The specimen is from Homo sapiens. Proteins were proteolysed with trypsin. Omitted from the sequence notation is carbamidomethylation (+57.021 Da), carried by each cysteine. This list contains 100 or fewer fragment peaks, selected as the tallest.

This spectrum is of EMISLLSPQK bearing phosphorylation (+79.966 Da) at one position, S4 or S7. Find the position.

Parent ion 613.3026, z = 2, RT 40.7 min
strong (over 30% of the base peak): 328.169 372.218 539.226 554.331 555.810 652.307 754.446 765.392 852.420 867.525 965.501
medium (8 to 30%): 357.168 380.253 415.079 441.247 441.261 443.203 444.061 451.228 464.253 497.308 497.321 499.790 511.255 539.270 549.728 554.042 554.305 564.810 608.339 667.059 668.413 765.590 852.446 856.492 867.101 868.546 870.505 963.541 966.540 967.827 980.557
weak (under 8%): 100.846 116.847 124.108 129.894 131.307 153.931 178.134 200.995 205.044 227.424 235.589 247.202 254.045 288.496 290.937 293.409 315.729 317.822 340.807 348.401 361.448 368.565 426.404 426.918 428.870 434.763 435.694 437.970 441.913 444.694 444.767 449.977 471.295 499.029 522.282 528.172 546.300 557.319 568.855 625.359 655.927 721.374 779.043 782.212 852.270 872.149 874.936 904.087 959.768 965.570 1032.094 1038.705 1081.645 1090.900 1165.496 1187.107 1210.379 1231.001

The fragment evidence, y4+ at 539.226, y5+ at 652.307 and y6+ at 765.392, agrees with S7 but not with S4. The modification is located at S7, i.e. EMISLLS(+79.97)PQK.

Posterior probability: 99%
Labelled peaks:
y7-H3PO4+: 754.446
y7+: 852.420
y5+: 652.307
y5-H3PO4+: 554.331
y8+: 965.501
y6+: 765.392
y8-H3PO4+: 867.525
y3+: 372.218
y4+: 539.226
b4-H2O+: 443.203
y9-H3PO4++: 499.790
y4-H3PO4+: 441.247